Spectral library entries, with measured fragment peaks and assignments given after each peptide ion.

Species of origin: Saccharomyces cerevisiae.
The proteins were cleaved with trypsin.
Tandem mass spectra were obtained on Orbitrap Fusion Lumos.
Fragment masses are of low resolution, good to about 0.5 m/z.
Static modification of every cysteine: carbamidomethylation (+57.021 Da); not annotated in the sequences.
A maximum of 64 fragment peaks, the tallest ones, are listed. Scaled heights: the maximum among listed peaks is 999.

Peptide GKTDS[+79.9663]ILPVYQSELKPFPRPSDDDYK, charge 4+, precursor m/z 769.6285
129.1/999 <y1-H2O>
130.1/225
136.1/677 <imm. Y>
147.1/248 <y1>
159.1/192
169.1/124 <b2-NH3>
181.1/128
186.1/236 <b2>
187.1/120
197.1/151
215.2/145
217.1/396
245.1/147
270.2/130 <b3-NH3>
286.1/187
292.1/151 <y2-H2O>
296.0/143
310.2/624 <y2>
373.3/147
399.1/185
402.3/126 <b4>
505.2/124
512.2/123
540.4/130 <y4>
543.9/127
584.3/168 <b6-H3PO4>
588.4/154
592.3/153
599.2/175
668.6/235
669.3/540
672.3/137
697.3/245 <b7-H3PO4>
698.4/174
700.3/140
721.4/226
733.1/155 <y12^2>
740.8/158
761.7/223
765.1/161 <parent-H2O^4>
781.7/151
789.3/132 <y13^2>
798.5/159
868.0/135
888.8/155
890.5/170
894.6/129
897.6/278 <y15^2>
898.6/205
905.1/148
913.5/177
952.7/125
961.8/236 <y16^2>
974.5/152 <b9-NH3 or y25-H3PO4^3>
986.8/371
991.6/133 <b9>
1027.5/439
1028.6/145
1043.0/304 <y17^2>
1044.1/199
1141.4/362 <y19^2>
1142.2/125
1336.7/435 <y11>
1337.7/243
Conf.: 90%
Also possible: GKT[+79.9663]DSILPVYQSELKPFPRPSDDDYK 10%

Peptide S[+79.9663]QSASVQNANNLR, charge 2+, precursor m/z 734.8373
129.2/154
130.0/165
171.1/126
185.0/179
187.1/157
198.1/304 <b2-H3PO4>
199.1/154
208.8/138
226.2/145
250.1/130
267.1/221
268.1/280 <a2>
285.2/176 <b3-H3PO4>
296.1/199 <b2>
310.1/204
328.3/148
338.2/126
357.1/219
365.0/220
402.2/167 <y3>
407.0/149
419.0/126
425.1/208
436.3/163 <b4-H2O>
443.0/161
449.4/133
454.3/163
461.2/176
478.0/126
478.9/142
493.8/141
495.7/161
516.3/283 <y4>
531.9/160
553.9/157
559.4/130
577.1/127
578.3/233
580.7/136
587.4/251 <y5>
589.3/141
594.1/144
596.9/141
603.2/139
610.5/185
631.7/171
636.2/147
637.4/165
654.6/163
685.9/345 <parent-H3PO4^2>
701.4/402 <y6>
702.3/203 <y6 M+1>
741.3/184
754.8/137
812.4/240
829.4/611 <y7>
830.4/322 <y7 M+1>
928.6/339 <y8>
1015.5/999 <y9>
1016.5/289 <y9 M+1>
1086.7/299 <y10>
1087.7/241 <y10 M+1>
1173.7/375 <y11>
1174.7/161 <y11 M+1>
Conf.: 95%

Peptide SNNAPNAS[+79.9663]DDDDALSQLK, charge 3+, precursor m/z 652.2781
129.1/369 <y1-H2O>
130.1/218
136.1/218
141.0/182
147.1/519 <y1>
157.0/271
167.1/212
169.2/173
173.1/243
183.1/199
185.1/410
186.1/230
201.2/210
202.1/617 <b2>
212.1/204
213.0/181
216.0/267
217.1/169
226.1/171
252.2/182
260.3/259 <y2>
283.1/210
286.2/186
299.1/348 <b3-NH3>
300.1/169
316.1/258 <b3>
325.2/169
326.2/168
342.3/185
343.4/172
359.2/170
370.2/282 <y3-H2O or b4-NH3>
371.2/294 <y3-NH3>
387.1/249 <b4>
388.2/231 <y3>
397.2/240
466.8/180
468.1/187
475.3/999 <y4>
476.3/382
484.4/212
505.6/189
553.1/195
554.3/670
555.1/301
565.2/199
582.4/280 <b11-H2O^2>
588.3/751 <y5>
589.3/270 <y5 M+1>
601.2/266
604.0/196
616.4/167
635.4/291 <b13-H3PO4^2 or y11-NH3^2>
659.4/295 <y6>
660.4/175
665.1/176
687.2/202
697.2/170
727.3/288
736.1/511 <y13^2 or y14-H3PO4^2>
737.1/183
771.4/186 <y15-H3PO4^2>
774.4/285 <y7>
1260.6/166
Conf.: 99%

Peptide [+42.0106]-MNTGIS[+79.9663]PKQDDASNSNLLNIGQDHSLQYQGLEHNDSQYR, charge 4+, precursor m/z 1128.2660
174.1/224 <b1>
175.1/253 <y1>
200.1/165
202.2/336
228.2/195
288.1/201 <b2>
341.1/182
371.1/173 <b3-H2O>
389.1/204 <b3>
428.2/406 <b4-H2O>
429.1/210
446.2/277 <b4>
460.4/356 <y7^2>
553.2/840 <y4>
554.2/206 <y4 M+1>
655.3/179 <b11^2>
665.5/210
668.3/261 <y5>
725.4/195 <b7-H3PO4 or b13-H2O^2>
733.6/195
759.2/176 <y19^3>
766.3/165
782.3/440 <y6>
783.3/247 <y6 M+1>
796.9/212 <y20^3>
825.5/203
826.3/255
834.9/441 <b15^2 or y21^3>
835.9/191
875.9/170 <y14^2>
911.0/164
919.5/891 <y7>
920.5/276 <y7 M+1>
925.6/179
948.6/276 <b17^2>
979.4/293
988.3/759
989.1/252
1045.7/262 <y17^2>
1048.4/451 <y8>
1049.5/246 <y8 M+1>
1057.6/166
1101.4/158
1110.2/180
1120.3/188
1138.2/999 <y19^2>
1139.2/871
1195.0/596 <y20^2>
1195.8/177
1211.6/235
1218.6/586 <y10>
1219.7/437 <y10 M+1>
1220.6/180
1243.2/439
1251.9/664 <y21^2>
1252.7/683
1282.6/191 <b12-H3PO4>
1299.8/258
1308.6/768
1309.5/394
1310.6/186
1347.6/226
1364.9/158 <y23^2>
1380.5/175 <b12 or b25^2>
Conf.: 85%
Also possible: [+42.0106]-MNTGISPKQDDASNS[+79.9663]NLLNIGQDHSLQYQGLEHNDSQYR 5%; [+42.0106]-MNTGISPKQDDAS[+79.9663]NSNLLNIGQDHSLQYQGLEHNDSQYR 5%